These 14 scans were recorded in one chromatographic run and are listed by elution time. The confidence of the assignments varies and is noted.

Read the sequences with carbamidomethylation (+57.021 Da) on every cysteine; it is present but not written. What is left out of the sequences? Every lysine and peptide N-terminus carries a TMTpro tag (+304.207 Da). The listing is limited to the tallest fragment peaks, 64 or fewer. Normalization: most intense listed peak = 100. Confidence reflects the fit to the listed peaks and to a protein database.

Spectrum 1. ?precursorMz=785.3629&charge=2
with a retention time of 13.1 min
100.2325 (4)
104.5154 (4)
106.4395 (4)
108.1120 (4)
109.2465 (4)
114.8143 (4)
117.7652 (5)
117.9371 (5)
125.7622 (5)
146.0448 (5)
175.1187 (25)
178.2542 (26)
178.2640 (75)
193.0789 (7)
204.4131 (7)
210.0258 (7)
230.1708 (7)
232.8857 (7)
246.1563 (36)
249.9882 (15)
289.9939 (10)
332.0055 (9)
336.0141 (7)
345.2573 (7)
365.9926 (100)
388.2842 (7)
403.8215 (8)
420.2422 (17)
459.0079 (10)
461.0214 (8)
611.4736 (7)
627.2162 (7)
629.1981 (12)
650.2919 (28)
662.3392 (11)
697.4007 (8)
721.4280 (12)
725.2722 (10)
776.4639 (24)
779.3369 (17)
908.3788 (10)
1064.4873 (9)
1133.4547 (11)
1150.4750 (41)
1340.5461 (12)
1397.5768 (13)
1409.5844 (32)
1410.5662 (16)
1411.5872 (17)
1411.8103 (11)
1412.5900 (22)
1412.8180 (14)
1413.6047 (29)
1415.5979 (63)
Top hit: DNQEESGMEAR
Confidence: 0.99
Modified residues: only the fixed ones
Molecular formula: C55[13C]7H101N17[15N]2O26S
Theoretical neutral mass: 1568.7061 Da
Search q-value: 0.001
Protein: CAAX prenyl protease 1 homolog (Zmpste24, Q80W54)
Order not shown by the fragments: N2-Q3, S6-G7, M8-E9
Peak assignments: 175.1187 (y_1+), 246.1563 (y_2+), 420.2422 (b_1+), 650.2919 (y_6+), 662.3392 (b_3+), 779.3369 (y_7+), 908.3788 (y_8+), 1064.4873 (b_7+), 1133.4547 (y_10-NH3+), 1150.4750 (y_10+)

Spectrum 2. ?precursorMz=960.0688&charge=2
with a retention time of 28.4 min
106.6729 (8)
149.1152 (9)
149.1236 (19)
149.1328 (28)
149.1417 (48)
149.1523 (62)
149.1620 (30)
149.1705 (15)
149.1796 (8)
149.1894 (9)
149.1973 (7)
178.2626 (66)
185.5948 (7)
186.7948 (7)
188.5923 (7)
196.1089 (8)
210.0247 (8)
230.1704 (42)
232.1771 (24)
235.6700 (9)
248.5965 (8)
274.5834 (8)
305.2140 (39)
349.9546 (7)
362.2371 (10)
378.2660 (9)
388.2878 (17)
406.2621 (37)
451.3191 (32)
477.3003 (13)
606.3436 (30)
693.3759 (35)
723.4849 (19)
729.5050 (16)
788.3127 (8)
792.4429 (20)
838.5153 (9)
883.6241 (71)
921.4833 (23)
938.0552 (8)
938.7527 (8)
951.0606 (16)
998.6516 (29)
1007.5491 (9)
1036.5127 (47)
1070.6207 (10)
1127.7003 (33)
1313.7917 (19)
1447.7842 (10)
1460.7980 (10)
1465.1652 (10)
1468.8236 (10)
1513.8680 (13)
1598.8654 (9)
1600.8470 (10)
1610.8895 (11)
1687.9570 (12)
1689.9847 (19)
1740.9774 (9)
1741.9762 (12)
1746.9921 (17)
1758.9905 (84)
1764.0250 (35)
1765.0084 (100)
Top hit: TAESVEDKK
Confidence: 0.99
Modified residues: only the fixed ones
Molecular formula: C65[13C]21H146N14[15N]6O27
Theoretical neutral mass: 1918.1193 Da
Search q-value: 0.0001
Protein: Titin (Ttn, A0A5K1VVQ9)
Order not shown by the fragments: none
Peak assignments: 305.2140 (intact tag), 378.2660 (a_1+), 406.2621 (b_1+), 451.3191 (y_1+), 477.3003 (b_2+), 606.3436 (b_3+), 693.3759 (b_4+), 792.4429 (b_5+), 883.6241 (y_2+), 921.4833 (b_6+), 951.0606 (precursor-H2O++), 998.6516 (y_3+), 1036.5127 (b_7+), 1127.7003 (y_4+), 1313.7917 (y_6+), 1468.8236 (b_8+), 1513.8680 (y_8+)

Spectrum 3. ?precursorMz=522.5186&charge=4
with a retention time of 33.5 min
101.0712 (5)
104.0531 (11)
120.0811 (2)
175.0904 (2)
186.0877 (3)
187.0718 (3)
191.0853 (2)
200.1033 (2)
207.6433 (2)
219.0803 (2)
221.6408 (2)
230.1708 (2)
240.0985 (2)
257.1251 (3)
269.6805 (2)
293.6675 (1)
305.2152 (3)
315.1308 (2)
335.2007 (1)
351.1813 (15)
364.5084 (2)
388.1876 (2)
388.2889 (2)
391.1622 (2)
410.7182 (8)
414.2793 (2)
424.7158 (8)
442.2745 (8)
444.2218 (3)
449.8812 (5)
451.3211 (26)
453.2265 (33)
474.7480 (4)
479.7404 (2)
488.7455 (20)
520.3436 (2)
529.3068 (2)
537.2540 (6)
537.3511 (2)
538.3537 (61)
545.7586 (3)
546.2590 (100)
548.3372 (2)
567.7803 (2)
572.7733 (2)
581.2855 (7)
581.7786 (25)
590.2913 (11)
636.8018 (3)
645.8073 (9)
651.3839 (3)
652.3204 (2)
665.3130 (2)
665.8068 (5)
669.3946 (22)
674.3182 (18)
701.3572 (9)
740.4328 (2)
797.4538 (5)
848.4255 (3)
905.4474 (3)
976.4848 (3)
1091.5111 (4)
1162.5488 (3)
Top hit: HSGDFGADAQGAMSK
Confidence: 0.99
Modified residues: only the fixed ones
Molecular formula: C76[13C]14H141N21[15N]4O29S
Theoretical neutral mass: 2086.0399 Da
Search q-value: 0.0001
Protein: Myoglobin (Mb, P04247)
Order not shown by the fragments: none
Peak assignments: 101.0712 (imm. Q), 104.0531 (imm. M), 120.0811 (imm. F), 186.0877 (internal QG), 187.0718 (internal AD), 191.0853 (internal MS-CO), 200.1033 (internal AQ), 219.0803 (internal MS), 221.6408 (b_1++), 257.1251 (internal AQG), 269.6805 (y_2++), 293.6675 (b_3++), 305.2152 (intact tag), 315.1308 (internal DAQ), 335.2007 (y_3++), 351.1813 (b_4++), 391.1622 (internal DFGA), 414.2793 (a_1+), 424.7158 (b_5++), 442.2745 (b_1+), 444.2218 (b_6-H2O++), 451.3211 (y_1+), 453.2265 (b_6++), 479.7404 (b_7-H2O++), 488.7455 (b_7++), 520.3436 (y_2-H2O+), 529.3068 (b_2+), 537.2540 (b_8-H2O++), 538.3537 (y_2+), 546.2590 (b_8++), 572.7733 (b_9-H2O++), 581.7786 (b_9++), 636.8018 (b_10-H2O++), 645.8073 (b_10++), 651.3839 (y_3-H2O+), 665.3130 (b_11-H2O++), 665.8068 (b_11-NH3++), 669.3946 (y_3+), 674.3182 (b_11++), 701.3572 (b_4+), 740.4328 (y_4+), 797.4538 (y_5+), 848.4255 (b_5+), 905.4474 (b_6+), 976.4848 (b_7+), 1091.5111 (b_8+), 1162.5488 (b_9+)

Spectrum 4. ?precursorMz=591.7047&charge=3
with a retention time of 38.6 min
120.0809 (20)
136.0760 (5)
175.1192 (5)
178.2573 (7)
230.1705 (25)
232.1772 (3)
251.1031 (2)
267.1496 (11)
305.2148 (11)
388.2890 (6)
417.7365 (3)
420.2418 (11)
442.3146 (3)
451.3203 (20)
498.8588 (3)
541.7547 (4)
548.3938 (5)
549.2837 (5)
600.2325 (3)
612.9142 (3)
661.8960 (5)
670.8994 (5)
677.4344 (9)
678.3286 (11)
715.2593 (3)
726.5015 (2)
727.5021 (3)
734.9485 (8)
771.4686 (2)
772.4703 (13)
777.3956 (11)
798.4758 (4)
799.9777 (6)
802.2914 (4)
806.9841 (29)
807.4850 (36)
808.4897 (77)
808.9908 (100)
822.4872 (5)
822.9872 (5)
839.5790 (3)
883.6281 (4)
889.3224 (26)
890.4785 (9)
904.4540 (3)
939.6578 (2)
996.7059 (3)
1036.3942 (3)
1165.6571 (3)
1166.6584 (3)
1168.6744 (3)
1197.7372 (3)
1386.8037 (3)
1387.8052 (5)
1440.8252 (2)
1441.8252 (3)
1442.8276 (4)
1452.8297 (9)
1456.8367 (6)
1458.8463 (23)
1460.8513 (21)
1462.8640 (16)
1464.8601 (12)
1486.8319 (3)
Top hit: DEEVLKK
Confidence: 0.99
Modified residues: only the fixed ones
Molecular formula: C61[13C]21H140N12[15N]6O23
Theoretical neutral mass: 1772.0865 Da
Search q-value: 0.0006
Protein: Spliceosome RNA helicase Ddx39b (Ddx39b, Q9Z1N5)
Order not shown by the fragments: none
Peak assignments: 305.2148 (intact tag), 420.2418 (b_1+), 442.3146 (y_2++), 451.3203 (y_1+), 498.8588 (y_3++), 548.3938 (y_4++), 549.2837 (b_2+), 612.9142 (y_5++), 661.8960 (b_6++), 677.4344 (y_6++), 678.3286 (b_3+), 777.3956 (b_4+), 883.6281 (y_2+), 890.4785 (b_5+), 996.7059 (y_3+)

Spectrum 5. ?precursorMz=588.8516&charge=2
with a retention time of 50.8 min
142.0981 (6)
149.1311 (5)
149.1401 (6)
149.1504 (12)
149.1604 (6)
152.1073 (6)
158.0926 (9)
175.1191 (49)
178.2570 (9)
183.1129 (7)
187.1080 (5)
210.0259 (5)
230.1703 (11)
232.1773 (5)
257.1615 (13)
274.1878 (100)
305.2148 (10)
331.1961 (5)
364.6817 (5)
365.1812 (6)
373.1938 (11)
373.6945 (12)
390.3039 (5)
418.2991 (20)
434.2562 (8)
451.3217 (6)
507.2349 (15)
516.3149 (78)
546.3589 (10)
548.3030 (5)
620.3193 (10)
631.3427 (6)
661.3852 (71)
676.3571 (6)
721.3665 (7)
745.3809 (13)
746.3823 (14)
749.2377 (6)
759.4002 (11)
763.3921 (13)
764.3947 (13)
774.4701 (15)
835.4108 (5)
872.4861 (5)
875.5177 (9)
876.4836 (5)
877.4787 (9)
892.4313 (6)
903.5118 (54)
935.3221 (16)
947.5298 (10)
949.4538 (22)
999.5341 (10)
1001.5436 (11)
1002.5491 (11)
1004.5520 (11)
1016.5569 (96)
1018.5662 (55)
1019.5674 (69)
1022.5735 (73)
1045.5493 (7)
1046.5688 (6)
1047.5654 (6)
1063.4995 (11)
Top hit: LQDLEVR
Confidence: 0.99
Modified residues: only the fixed ones
Molecular formula: C45[13C]7H90N12[15N]2O16
Theoretical neutral mass: 1175.6835 Da
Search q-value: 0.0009
Protein: Obscurin (Obscn, A2AAJ9)
Order not shown by the fragments: none
Peak assignments: 158.0926 (y_1-NH3+), 175.1191 (y_1+), 257.1615 (y_2-NH3+), 274.1878 (y_2+), 305.2148 (intact tag), 390.3039 (a_1+), 418.2991 (b_1+), 516.3149 (y_4+), 546.3589 (b_2+), 631.3427 (y_5+), 661.3852 (b_3+), 759.4002 (y_6+), 774.4701 (b_4+), 875.5177 (a_5+), 903.5118 (b_5+)

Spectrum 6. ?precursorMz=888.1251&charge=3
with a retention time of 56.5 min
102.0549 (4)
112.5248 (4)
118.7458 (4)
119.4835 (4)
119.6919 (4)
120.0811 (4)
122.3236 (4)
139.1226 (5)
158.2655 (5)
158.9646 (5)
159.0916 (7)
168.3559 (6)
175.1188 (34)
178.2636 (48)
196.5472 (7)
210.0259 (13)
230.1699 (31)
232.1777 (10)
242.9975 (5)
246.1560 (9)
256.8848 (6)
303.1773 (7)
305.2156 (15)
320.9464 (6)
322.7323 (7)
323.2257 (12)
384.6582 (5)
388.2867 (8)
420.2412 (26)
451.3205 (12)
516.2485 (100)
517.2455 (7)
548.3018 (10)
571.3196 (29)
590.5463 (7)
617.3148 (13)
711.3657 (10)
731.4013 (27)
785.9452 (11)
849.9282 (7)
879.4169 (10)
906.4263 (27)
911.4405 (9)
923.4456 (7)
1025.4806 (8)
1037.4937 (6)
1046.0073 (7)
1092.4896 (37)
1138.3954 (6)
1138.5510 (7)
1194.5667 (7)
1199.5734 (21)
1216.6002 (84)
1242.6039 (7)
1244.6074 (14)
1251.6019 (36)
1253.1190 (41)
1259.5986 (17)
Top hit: DQYAENLKGESAMWQQR
Confidence: 0.99
Modified residues: only the fixed ones
Molecular formula: C103[13C]14H182N28[15N]4O36S
Theoretical neutral mass: 2661.3466 Da
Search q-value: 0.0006
Protein: Golgin subfamily A member 2 (Golga2, Q921M4)
Order not shown by the fragments: A4-E5, L7-K8, G9-E10, S11-M13, W14-Q15
Peak assignments: 102.0549 (imm. E), 159.0916 (imm. W), 175.1188 (y_1+), 303.1773 (y_2+), 305.2156 (intact tag), 420.2412 (b_1+), 548.3018 (b_2+), 617.3148 (y_4+), 711.3657 (b_3+), 785.9452 (b_8++), 906.4263 (y_7+), 911.4405 (b_5+), 1025.4806 (b_6+), 1092.4896 (y_9+), 1244.6074 (b_16++)

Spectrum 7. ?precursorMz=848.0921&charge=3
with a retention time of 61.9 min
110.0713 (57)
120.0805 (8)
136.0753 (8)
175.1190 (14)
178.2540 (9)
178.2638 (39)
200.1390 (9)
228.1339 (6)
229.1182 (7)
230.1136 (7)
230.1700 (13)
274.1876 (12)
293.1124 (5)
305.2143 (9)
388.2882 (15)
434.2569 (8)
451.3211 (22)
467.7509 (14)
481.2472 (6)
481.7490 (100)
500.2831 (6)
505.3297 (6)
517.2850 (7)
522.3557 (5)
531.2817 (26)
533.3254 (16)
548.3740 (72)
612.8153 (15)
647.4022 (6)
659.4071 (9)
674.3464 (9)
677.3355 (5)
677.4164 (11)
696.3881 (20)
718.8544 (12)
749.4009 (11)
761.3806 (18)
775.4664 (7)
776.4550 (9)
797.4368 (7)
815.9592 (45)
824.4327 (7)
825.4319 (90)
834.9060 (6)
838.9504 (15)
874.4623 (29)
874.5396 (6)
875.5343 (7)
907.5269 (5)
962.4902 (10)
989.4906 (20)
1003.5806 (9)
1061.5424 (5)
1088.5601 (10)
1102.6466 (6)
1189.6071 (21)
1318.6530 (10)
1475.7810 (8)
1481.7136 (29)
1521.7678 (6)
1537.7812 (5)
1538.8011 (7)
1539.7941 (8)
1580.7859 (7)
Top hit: EVYEHVYETVDISSSPEVR
Confidence: 0.99
Modified residues: only the fixed ones
Molecular formula: C106[13C]7H173N25[15N]2O39
Theoretical neutral mass: 2541.2560 Da
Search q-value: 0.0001
Protein: Protein lin-7 homolog C (Lin7c, O88952)
Order not shown by the fragments: P16-E17
Peak assignments: 110.0713 (imm. H), 136.0753 (imm. Y), 175.1190 (y_1+), 229.1182 (internal DI), 274.1876 (y_2+), 293.1124 (internal YE), 305.2143 (intact tag), 434.2569 (b_1+), 481.7490 (b_5++), 500.2831 (y_4+), 505.3297 (a_2+), 531.2817 (b_6++), 533.3254 (b_2+), 612.8153 (b_7++), 674.3464 (y_6+), 677.3355 (b_8++), 696.3881 (b_3+), 718.8544 (b_9-H2O++), 761.3806 (y_7+), 797.4368 (a_4+), 825.4319 (b_4+), 834.9060 (b_11++), 874.4623 (y_8+), 962.4902 (b_5+), 989.4906 (y_9+), 1088.5601 (y_10+), 1189.6071 (y_11+), 1318.6530 (y_12+), 1481.7136 (y_13+), 1580.7859 (y_14+)

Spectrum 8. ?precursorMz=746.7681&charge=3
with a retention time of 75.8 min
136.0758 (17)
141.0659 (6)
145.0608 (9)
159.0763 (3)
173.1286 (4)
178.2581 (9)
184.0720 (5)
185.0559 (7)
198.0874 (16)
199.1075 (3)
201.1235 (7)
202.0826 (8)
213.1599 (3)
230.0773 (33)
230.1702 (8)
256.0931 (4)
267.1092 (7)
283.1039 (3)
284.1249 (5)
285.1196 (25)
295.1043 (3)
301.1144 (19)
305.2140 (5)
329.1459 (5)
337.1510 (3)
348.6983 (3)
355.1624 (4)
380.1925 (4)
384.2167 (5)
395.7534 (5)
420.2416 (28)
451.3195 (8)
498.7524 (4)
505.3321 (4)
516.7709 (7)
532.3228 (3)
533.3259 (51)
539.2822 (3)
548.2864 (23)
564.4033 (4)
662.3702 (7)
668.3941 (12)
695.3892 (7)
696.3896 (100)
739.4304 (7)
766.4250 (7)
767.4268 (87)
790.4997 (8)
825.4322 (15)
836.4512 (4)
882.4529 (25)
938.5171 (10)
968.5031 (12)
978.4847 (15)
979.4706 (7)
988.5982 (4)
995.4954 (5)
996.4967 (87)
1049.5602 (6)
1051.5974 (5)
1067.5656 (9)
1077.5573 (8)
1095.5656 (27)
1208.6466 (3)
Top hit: EEVYIIQAPTPEIK
Confidence: 0.90
Modified residues: only the fixed ones
Molecular formula: C91[13C]14H170N18[15N]4O30
Theoretical neutral mass: 2237.2804 Da
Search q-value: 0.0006
Protein: Guanine nucleotide exchange factor DBS (Mcf2l, Q64096)
Order not shown by the fragments: E1-V3, Q7-A8, P9-T10, P11-E12
Peak assignments: 136.0758 (imm. Y), 305.2140 (intact tag), 395.7534 (y_4++), 451.3195 (y_1+), 564.4033 (y_2+), 662.3702 (b_3+), 790.4997 (y_4+), 825.4322 (b_4+), 938.5171 (b_5+), 988.5982 (y_6+), 1051.5974 (b_6+)

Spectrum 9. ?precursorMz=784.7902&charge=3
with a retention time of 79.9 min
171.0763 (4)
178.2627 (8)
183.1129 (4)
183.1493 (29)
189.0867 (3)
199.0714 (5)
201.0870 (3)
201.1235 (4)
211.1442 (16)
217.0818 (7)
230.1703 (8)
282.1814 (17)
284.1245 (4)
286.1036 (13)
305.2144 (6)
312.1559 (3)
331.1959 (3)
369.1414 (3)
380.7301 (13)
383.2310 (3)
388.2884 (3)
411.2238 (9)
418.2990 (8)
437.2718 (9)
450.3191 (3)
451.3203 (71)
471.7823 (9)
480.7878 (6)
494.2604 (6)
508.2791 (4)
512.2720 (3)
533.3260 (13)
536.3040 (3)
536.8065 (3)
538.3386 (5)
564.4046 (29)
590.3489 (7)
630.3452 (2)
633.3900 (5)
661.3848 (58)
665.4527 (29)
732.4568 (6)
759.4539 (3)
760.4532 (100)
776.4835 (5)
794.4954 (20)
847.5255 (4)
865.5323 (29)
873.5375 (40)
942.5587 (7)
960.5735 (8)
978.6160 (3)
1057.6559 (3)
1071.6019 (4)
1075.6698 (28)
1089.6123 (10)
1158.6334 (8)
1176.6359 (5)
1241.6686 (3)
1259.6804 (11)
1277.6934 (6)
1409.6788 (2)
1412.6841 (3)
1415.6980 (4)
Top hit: IDGAVISESTPIAETIK
Confidence: 0.99
Modified residues: only the fixed ones
Molecular formula: C92[13C]14H180N20[15N]4O34
Theoretical neutral mass: 2351.3445 Da
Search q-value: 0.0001
Protein: Lamina-associated polypeptide 2, isoforms beta/delta/epsilon/gamma (Tmpo, Q61029)
Order not shown by the fragments: none
Peak assignments: 171.0763 (internal ST-H2O), 183.1129 (internal IS-H2O), 183.1493 (internal PI-CO), 189.0867 (internal ST), 199.0714 (internal SE-H2O), 201.0870 (internal AE), 201.1235 (internal IS), 211.1442 (internal PI), 217.0818 (internal SE), 282.1814 (internal PIA), 305.2144 (intact tag), 383.2310 (internal TPIA), 411.2238 (internal PIAE), 418.2990 (b_1+), 451.3203 (y_1+), 512.2720 (internal PIAET), 533.3260 (b_2+), 538.3386 (y_7++), 564.4046 (y_2+), 590.3489 (b_3+), 633.3900 (a_4+), 661.3848 (b_4+), 665.4527 (y_3+), 732.4568 (a_5+), 760.4532 (b_5+), 776.4835 (y_4-H2O+), 794.4954 (y_4+), 847.5255 (y_5-H2O+), 865.5323 (y_5+), 873.5375 (b_6+), 942.5587 (b_7-H2O+), 960.5735 (b_7+), 978.6160 (y_6+), 1057.6559 (y_7-H2O+), 1071.6019 (b_8-H2O+), 1075.6698 (y_7+), 1089.6123 (b_8+), 1158.6334 (b_9-H2O+), 1176.6359 (b_9+), 1259.6804 (b_10-H2O+), 1277.6934 (b_10+)

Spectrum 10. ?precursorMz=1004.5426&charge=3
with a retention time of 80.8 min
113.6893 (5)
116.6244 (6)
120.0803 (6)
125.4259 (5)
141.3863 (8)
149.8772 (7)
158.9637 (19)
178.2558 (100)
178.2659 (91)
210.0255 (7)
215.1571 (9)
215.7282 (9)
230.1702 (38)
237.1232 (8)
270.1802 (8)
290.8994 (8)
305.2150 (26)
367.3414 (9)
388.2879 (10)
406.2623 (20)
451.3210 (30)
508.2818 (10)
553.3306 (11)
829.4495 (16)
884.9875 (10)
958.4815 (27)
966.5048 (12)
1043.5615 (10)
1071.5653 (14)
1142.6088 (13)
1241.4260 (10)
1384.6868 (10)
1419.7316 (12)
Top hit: TFFEELAVEDKQAGEEEK
Confidence: 0.90
Modified residues: only the fixed ones
Molecular formula: C116[13C]21H214N24[15N]6O44
Theoretical neutral mass: 3010.5957 Da
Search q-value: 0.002
Protein: ATP-binding cassette sub-family F member 1 (Abcf1, Q6P542)
Order not shown by the fragments: F3-E4, V8-Q12, A13-E17
Peak assignments: 120.0803 (imm. F), 305.2150 (intact tag), 406.2623 (b_1+), 451.3210 (y_1+), 553.3306 (b_2+), 829.4495 (b_4+), 958.4815 (b_5+), 966.5048 (y_6+), 1071.5653 (b_6+), 1142.6088 (b_7+)

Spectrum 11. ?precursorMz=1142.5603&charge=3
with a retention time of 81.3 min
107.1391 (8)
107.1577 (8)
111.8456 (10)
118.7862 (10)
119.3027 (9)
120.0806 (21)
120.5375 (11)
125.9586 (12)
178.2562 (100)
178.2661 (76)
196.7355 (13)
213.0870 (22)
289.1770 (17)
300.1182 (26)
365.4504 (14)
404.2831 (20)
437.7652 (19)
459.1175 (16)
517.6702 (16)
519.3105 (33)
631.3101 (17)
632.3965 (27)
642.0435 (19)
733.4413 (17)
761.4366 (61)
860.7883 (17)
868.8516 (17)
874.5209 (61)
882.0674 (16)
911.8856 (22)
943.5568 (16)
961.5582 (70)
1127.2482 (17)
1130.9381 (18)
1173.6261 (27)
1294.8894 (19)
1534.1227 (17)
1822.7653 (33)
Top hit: VDLEISPDFLAVPVGGHENSHCICGNER
Confidence: 0.90
Modified residues: only the fixed ones
Molecular formula: C140[13C]7H230N40[15N]2O48S2
Theoretical neutral mass: 3424.6465 Da
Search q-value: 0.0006
Protein: Pregnancy zone protein (Pzp, Q61838)
Order not shown by the fragments: P7-D8, F9-V12, P13-R28
Peak assignments: 120.0806 (imm. F), 213.0870 (internal PD), 300.1182 (internal SPD), 404.2831 (b_1+), 519.3105 (b_2+), 632.3965 (b_3+), 733.4413 (a_4+), 761.4366 (b_4+), 874.5209 (b_5+), 911.8856 (y_16++), 943.5568 (b_6-H2O+), 961.5582 (b_6+), 1173.6261 (b_8+), 1822.7653 (y_16+)

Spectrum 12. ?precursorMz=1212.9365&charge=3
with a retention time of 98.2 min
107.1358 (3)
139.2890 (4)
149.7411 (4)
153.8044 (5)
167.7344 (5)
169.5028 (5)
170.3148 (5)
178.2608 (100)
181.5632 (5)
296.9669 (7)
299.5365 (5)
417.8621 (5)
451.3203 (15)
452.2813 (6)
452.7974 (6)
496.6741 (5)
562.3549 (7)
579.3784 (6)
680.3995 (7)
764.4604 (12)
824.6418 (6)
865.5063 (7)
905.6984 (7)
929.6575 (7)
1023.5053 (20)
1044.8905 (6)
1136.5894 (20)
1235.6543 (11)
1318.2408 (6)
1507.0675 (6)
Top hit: FLDDNNIVTSSGDTTCALWDIETGQQK
Confidence: 0.90
Modified residues: only the fixed ones
Molecular formula: C144[13C]14H248N36[15N]4O55S
Theoretical neutral mass: 3635.7911 Da
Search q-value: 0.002
Protein: Guanine nucleotide-binding protein G(I)/G(S)/G(T) subunit beta-3 (Gnb3, Q61011)
Order not shown by the fragments: L2-D3, D4-N6, T9-E22, G24-Q25
Peak assignments: 451.3203 (y_1+), 452.2813 (b_1+), 562.3549 (y_2-NH3+), 579.3784 (y_2+), 680.3995 (b_3+), 764.4604 (y_4+), 865.5063 (y_5+), 1023.5053 (b_6+), 1136.5894 (b_7+), 1235.6543 (b_8+)

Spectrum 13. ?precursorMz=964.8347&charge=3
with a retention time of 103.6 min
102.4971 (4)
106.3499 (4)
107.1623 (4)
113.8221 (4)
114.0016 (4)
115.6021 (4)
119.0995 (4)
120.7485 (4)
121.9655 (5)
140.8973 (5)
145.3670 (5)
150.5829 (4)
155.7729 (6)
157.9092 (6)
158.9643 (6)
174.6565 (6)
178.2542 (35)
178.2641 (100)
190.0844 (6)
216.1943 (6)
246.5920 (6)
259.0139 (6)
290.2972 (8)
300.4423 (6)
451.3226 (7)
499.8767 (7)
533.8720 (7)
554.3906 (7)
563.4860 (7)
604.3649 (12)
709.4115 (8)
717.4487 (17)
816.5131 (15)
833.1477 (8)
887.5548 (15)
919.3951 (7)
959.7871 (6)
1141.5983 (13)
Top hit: AVEIVAQEM[Oxidation]MTDLPSTFEEK
Confidence: 0.45
Alternative assignments: AVEIVAQEMM[Oxidation]TDLPSTFEEK (prob. 0.45)
Protein: Sterol carrier protein 2 (Scp2, P32020)
Peak assignments (first sequence): 451.3226 (y_1+), 604.3649 (b_3+), 709.4115 (y_3+), 717.4487 (b_4+), 816.5131 (b_5+), 887.5548 (b_6+), 1141.5983 (y_7+)

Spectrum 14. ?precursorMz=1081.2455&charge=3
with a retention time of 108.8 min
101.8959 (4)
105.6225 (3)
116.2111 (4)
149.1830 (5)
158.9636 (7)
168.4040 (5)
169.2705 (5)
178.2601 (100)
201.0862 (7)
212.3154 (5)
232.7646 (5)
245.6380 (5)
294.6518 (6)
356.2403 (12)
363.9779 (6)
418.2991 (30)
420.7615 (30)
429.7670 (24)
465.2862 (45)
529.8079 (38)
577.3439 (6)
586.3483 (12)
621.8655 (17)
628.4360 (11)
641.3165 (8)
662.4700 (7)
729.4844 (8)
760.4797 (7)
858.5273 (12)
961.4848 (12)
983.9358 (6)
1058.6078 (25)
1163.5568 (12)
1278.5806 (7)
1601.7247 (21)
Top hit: LPLTEAELALIATPPEDSDMASLQQQR
Confidence: 0.90
Modified residues: only the fixed ones
Molecular formula: C134[13C]7H234N34[15N]2O48S
Theoretical neutral mass: 3240.6872 Da
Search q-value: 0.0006
Protein: Perilipin-3 (Plin3, Q9DBG5)
Order not shown by the fragments: P2-L3, A6-E7, L8-T13, P14-E16, S18-D19, M20-R27
Peak assignments: 418.2991 (b_1+), 628.4360 (b_3+), 641.3165 (internal PLTEAE), 729.4844 (b_4+), 858.5273 (b_5+), 961.4848 (y_8+), 1058.6078 (b_7+), 1163.5568 (y_10+), 1278.5806 (y_11+), 1601.7247 (y_14+)

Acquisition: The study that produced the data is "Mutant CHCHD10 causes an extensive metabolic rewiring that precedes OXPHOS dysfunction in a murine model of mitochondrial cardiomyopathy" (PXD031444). The material is from Mus musculus. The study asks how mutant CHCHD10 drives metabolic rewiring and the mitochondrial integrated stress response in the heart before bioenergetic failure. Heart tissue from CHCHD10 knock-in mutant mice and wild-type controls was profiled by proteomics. The protease used was trypsin. For these measurements the instrument was Orbitrap Fusion Lumos and fragmentation was done by HCD.